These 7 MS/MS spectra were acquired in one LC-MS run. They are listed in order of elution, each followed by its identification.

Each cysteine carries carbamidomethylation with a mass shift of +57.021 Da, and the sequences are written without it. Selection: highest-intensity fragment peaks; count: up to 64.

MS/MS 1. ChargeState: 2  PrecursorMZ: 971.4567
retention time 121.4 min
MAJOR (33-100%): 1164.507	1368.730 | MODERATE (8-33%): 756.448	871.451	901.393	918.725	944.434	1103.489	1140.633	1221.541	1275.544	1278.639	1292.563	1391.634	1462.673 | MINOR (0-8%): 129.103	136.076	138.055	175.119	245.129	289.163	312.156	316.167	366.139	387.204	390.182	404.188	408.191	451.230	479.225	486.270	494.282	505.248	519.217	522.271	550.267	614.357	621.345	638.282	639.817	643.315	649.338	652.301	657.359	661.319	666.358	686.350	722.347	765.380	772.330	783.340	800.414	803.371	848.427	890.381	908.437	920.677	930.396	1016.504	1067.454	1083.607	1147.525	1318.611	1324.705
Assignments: [(136.076, "immonium Y"), (175.119, "y(1)+"), (245.129, "int(PF)"), (289.163, "y(2)+"), (316.167, "int(PFA)"), (387.204, "int(PFAA)"), (390.182, "b(3)-H2O+"), (404.188, "y(3)+"), (408.191, "b(3)+"), (479.225, "b(4)+"), (486.270, "int(PFAAV)"), (519.217, "y(4)+"), (522.271, "a(5)+"), (550.267, "b(5)+"), (638.282, "y(10)-NH3++"), (649.338, "b(6)+"), (661.319, "b(11)++"), (930.396, "y(7)+"), (1067.454, "y(8)+"), (1164.507, "y(9)+"), (1275.544, "y(10)-NH3+"), (1292.563, "y(10)+"), (1391.634, "y(11)+"), (1462.673, "y(12)+")]
Best match: YPFAAVQPHFYTDDNR picked at isotope +1
Conf.: 0.99
Runners-up: none
Intensity explained: 48%
Neutral mass: 1940.899 Da (M+1 peak)

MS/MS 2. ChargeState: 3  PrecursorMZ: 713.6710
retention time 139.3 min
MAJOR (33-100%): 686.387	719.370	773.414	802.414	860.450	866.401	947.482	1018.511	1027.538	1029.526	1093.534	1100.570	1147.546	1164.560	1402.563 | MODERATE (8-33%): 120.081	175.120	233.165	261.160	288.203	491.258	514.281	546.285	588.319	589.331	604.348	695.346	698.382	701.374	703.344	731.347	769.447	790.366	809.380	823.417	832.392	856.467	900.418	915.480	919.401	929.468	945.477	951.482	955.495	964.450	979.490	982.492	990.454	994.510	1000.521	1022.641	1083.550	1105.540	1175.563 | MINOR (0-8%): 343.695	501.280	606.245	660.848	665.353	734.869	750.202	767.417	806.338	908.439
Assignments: [(120.081, "immonium F"), (175.120, "y(1)+"), (343.695, "y(6)++"), (589.331, "y(5)+"), (686.387, "y(6)+"), (773.414, "y(7)+"), (790.366, "b(7)+"), (860.450, "y(8)+"), (919.401, "b(8)+"), (929.468, "y(9)-H2O+"), (947.482, "y(9)+"), (990.454, "b(9)+"), (1000.521, "y(10)-H2O+"), (1018.511, "y(10)+"), (1147.546, "y(11)+")]
Best match: ALEAEFEEAEASSSPSVLDR picked at isotope +2
Conf.: 0.98
Runners-up: none
Intensity explained: 35%
Protein's organism: Toxoplasma gondii
Neutral mass: 2137.991 Da (M+2 peak)

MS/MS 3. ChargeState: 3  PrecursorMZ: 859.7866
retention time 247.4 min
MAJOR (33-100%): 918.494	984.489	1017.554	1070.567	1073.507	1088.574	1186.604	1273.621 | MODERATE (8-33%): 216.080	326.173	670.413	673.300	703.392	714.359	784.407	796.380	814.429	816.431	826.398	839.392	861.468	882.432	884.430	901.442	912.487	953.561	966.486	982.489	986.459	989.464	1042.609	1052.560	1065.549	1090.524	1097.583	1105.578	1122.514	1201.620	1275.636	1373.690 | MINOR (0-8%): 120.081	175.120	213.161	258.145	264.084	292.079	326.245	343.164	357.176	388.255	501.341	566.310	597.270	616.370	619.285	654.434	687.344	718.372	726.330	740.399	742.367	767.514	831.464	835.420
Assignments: [(213.161, "b(2)+"), (258.145, "y(2)-NH3+"), (326.245, "b(3)+"), (357.176, "int(LDQ)"), (388.255, "y(3)+"), (501.341, "y(4)+"), (616.370, "y(5)+"), (703.392, "y(6)+"), (814.429, "y(7)-NH3+"), (831.464, "y(7)+"), (912.487, "b(8)+"), (918.494, "y(8)+"), (1017.554, "y(9)+"), (1052.560, "b(10)-H2O+"), (1070.567, "b(10)+"), (1088.574, "y(10)+"), (1201.620, "b(11)+")]
Best match: VLLLDQETTGMVSTAVSQSDILQK picked at isotope +1
Conf.: 0.98
Runners-up: none
Intensity explained: 30%
Protein's organism: Toxoplasma gondii
Neutral mass: 2576.338 Da (M+1 peak)

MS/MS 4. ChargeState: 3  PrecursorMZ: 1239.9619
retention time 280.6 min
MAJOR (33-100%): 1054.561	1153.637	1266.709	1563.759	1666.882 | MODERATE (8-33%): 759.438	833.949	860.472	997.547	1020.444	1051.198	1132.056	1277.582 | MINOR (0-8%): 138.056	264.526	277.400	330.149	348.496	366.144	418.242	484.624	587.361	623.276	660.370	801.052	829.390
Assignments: [(330.149, "int(PMT)"), (418.242, "y(4)+"), (587.361, "b(5)+"), (660.370, "y(6)+"), (759.438, "y(7)+"), (833.949, "y(16)++"), (860.472, "y(8)+"), (997.547, "y(9)+"), (1054.561, "y(10)+"), (1153.637, "y(11)+"), (1266.709, "y(12)+"), (1563.759, "b(14)+"), (1666.882, "y(16)+")]
Best match: IGLFRPGMQFEATDQATGEPMTALVGHTVLEATAR picked at isotope +2
Conf.: 0.85
Runners-up: something unlisted (prob. 0.15)
Intensity explained: 83%
Protein's organism: Toxoplasma gondii
Neutral mass: 3716.864 Da (M+2 peak)

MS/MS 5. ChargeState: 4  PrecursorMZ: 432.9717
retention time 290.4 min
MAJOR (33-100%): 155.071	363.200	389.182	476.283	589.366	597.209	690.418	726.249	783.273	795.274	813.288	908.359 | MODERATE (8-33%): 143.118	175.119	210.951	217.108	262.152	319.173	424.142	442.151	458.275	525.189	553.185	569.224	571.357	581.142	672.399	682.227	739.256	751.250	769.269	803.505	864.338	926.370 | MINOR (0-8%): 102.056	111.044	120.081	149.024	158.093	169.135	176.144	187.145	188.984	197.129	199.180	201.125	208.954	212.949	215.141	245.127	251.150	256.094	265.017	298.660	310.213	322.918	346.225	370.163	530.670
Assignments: [(102.056, "immonium E"), (143.118, "a(2)+"), (158.093, "y(1)-NH3+"), (175.119, "y(1)+"), (187.145, "int(LT-CO)"), (197.129, "int(LT-H2O)"), (201.125, "int(SI)"), (215.141, "int(LT)"), (245.127, "y(2)-NH3+"), (262.152, "y(2)+"), (363.200, "y(3)+"), (458.275, "y(4)-H2O+"), (476.283, "y(4)+"), (571.357, "y(5)-H2O+"), (589.366, "y(5)+"), (597.209, "b(6)+"), (672.399, "y(6)-H2O+"), (690.418, "y(6)+"), (726.249, "b(7)+"), (795.274, "b(8)-H2O+"), (803.505, "y(7)+"), (813.288, "b(8)+"), (908.359, "b(9)-H2O+"), (926.370, "b(9)+")]
Best match: GLGTDEESILTLLTSR plus an aluminium ion in place of three protons (+23.958 Da), site not determined
Conf.: 0.90
Runners-up: none
Protein's organism: Homo sapiens
Neutral mass: 1727.858 Da

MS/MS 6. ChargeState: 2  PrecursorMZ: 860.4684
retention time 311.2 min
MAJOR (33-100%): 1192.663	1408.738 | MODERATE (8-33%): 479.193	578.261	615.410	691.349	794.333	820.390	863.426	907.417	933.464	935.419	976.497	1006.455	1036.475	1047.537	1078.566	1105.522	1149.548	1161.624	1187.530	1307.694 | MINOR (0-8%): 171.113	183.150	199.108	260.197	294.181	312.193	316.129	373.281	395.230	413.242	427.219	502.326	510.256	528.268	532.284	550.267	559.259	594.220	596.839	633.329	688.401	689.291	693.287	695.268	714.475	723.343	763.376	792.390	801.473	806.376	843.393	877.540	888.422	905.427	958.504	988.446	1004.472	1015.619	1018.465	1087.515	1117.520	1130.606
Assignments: [(171.113, "a(2)+"), (199.108, "b(2)+"), (260.197, "y(2)+"), (294.181, "b(3)-H2O+"), (312.193, "b(3)+"), (316.129, "int(PW(diox))"), (373.281, "y(3)+"), (395.230, "b(4)-H2O+"), (413.242, "b(4)+"), (427.219, "int(PITD)"), (479.193, "int(PW(diox)Y)"), (502.326, "y(4)+"), (510.256, "b(5)-H2O+"), (528.268, "b(5)+"), (578.261, "int(PW(diox)YV)"), (594.220, "int(DPW(diox)Y)"), (596.839, "y(9)++"), (615.410, "y(5)+"), (691.349, "int(PW(diox)YVL)"), (714.475, "y(6)+"), (820.390, "int(PW(diox)YVLE)"), (843.393, "b(7)+"), (877.540, "y(7)+"), (988.446, "b(8)-H2O+"), (1006.455, "b(8)+"), (1087.515, "b(9)-H2O+"), (1105.522, "b(9)+"), (1192.663, "y(9)+"), (1307.694, "y(10)+"), (1408.738, "y(11)+")]
Best match: TPITDPW(diox)YVLEILK
Conf.: 0.90
Runners-up: none
Intensity explained: 58%
Protein's organism: Toxoplasma gondii
Neutral mass: 1718.922 Da

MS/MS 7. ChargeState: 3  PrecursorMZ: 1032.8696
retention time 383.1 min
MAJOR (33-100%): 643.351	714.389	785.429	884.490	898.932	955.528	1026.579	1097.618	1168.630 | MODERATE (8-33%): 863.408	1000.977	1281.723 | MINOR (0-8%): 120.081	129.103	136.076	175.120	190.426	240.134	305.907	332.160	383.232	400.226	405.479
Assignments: [(120.081, "immonium F"), (136.076, "immonium Y"), (175.120, "y(1)+"), (240.134, "int(AAP)"), (400.226, "b(5)+"), (643.351, "y(7)+"), (714.389, "y(8)+"), (785.429, "y(9)+"), (863.408, "b(16)-NH3++"), (884.490, "y(10)+"), (898.932, "b(17)-NH3++"), (955.528, "y(11)+"), (1026.579, "y(12)+"), (1097.618, "y(13)+"), (1168.630, "y(14)+"), (1281.723, "y(15)+")]
Best match: LGATGFFHSLYDFANTALAAAAVAAPAATAGR picked at isotope +2
Conf.: 0.85
Runners-up: something unlisted (prob. 0.15)
Intensity explained: 93%
Neutral mass: 3095.587 Da (M+2 peak)

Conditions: The study covers Homo sapiens and Toxoplasma gondii RH. Sample details: strain: RH AP2XII-1 mAID / AP2XI-2 mAID; material: infected human foreskin fibroblast cells; genotype: AP2XII-1 and AP2XI-2 conditional double knockdown (auxin-inducible degron); treatment: indole-3-acetic acid (AP2 depletion); time: 48 h; medium: DMEM with 10% fetal bovine serum. Digestion enzyme: trypsin. For these measurements the instrument was Q Exactive HF.